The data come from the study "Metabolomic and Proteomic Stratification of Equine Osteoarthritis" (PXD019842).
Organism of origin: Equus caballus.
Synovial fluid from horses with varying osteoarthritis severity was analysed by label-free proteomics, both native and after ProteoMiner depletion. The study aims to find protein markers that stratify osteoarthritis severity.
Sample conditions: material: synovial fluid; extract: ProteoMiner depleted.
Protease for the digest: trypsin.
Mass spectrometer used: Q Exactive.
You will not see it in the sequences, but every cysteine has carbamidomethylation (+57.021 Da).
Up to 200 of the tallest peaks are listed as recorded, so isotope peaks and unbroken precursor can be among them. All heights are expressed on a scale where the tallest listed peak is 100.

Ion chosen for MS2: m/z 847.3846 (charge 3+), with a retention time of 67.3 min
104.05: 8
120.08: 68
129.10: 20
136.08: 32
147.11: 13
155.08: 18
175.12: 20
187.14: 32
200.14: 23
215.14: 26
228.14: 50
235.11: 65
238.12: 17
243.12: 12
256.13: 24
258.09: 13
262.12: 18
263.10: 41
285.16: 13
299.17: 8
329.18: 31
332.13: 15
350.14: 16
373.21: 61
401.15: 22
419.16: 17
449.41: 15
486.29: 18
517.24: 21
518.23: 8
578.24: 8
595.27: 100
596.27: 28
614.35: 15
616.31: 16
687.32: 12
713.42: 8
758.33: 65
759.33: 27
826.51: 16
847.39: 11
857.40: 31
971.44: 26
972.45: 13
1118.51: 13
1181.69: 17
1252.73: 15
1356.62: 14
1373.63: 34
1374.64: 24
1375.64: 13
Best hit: DFSSVQGVSMEPGTFNVYPCYR [90%]
Mods: only the fixed ones; Molecular formula: C112H162N28O36S2; Mass error: +6.8 ppm; Intensity explained: 73%; Protein match: Collagen alpha-1(XIV) chain (COL14A1, A0A9L0RD15); Organism: Equus caballus; Observed mass: 2539.132 Da; Residues the ladder does not order: D1-F2, S4-E11, P12-T14, P19-Y21
Matched peaks: Imm-M at 104.05, Imm-F at 120.08, Imm-Y at 136.08, internal PG at 155.08, y1 at 175.12, internal VQ-CO at 200.14, internal VQ at 228.14, a2 at 235.11, internal PGT-H2O at 238.12, internal PGT at 256.13, internal PC at 258.09, internal FN at 262.12, b2 at 263.10, internal VQG at 285.16, b3-H2O at 332.13, b3 at 350.14, b4-H2O at 419.16, internal PGTFN at 517.24, b5-H2O at 518.23, y4-NH3 at 578.24, y4 at 595.27, y4 iso1 at 596.27, internal PGTFNV at 616.31, y11++ at 687.32, y5 at 758.33, y5 iso1 at 759.33, y6 at 857.40, y7 at 971.44, y7 iso1 at 972.45, y8 at 1118.51, y11-NH3 at 1356.62, y11 at 1373.63, y11 iso1 at 1374.64, y11 iso2 at 1375.64
Another precursor seems to contribute: TLNLAQNLLVQLPEK [z=2] - y1 at 147.11, b2 at 215.14, b3 at 329.18, y3 at 373.21, y4 at 486.29, y5 at 614.35, y6 at 713.42, y7 at 826.51, y10 at 1181.69, y11 at 1252.73